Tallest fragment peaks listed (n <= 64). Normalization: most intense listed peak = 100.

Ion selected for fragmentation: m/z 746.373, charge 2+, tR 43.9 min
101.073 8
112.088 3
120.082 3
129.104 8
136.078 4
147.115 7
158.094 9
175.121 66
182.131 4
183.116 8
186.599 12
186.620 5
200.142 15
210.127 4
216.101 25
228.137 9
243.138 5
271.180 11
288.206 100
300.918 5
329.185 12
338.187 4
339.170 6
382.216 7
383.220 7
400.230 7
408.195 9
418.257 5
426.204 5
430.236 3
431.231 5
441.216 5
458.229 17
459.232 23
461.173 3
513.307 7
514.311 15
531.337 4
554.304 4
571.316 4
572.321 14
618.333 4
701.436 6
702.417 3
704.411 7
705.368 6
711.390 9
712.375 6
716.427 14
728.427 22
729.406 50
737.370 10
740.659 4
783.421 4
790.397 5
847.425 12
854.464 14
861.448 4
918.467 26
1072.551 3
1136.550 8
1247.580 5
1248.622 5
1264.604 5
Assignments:
  147.115 y1 +K
  861.448 y7
  431.231 y7^2
  918.467 y8 +G
  1136.550 y10 +SM
  1264.604 y11 +Q
  228.137 b2 +QV
  129.104 y1-H2O
  1072.551 y10-CH4SO
  1247.580 y11-NH3
  210.127 b2-H2O
  338.187 b3-H2O
  339.170 b3-NH3
  426.204 b4-NH3
  101.073 a1
  200.142 a2
  737.370 precursor-H2O^2
Candidate peptides:
1) QVQSMGPM(+15.99)EDLLK | strong
Modified residues: oxidation on M8 | Chemical formula: C62H106N16O22S2 | Calculated mass: 1490.7109 Da | Explained intensity: 19% | Cleavages seen: 5 of 12 | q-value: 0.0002 | Neutral mass: 1490.731 Da

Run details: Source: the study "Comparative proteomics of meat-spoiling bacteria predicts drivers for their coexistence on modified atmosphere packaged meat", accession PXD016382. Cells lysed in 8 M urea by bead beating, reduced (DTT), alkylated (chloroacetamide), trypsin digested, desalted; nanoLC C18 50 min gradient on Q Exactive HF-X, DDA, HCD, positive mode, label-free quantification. Conditions of this sample: material: bacterial cells; medium: meat simulation medium; time: exponential growth phase. Digestion: trypsin. Which instrument and fragmentation? Q Exactive HF-X and HCD.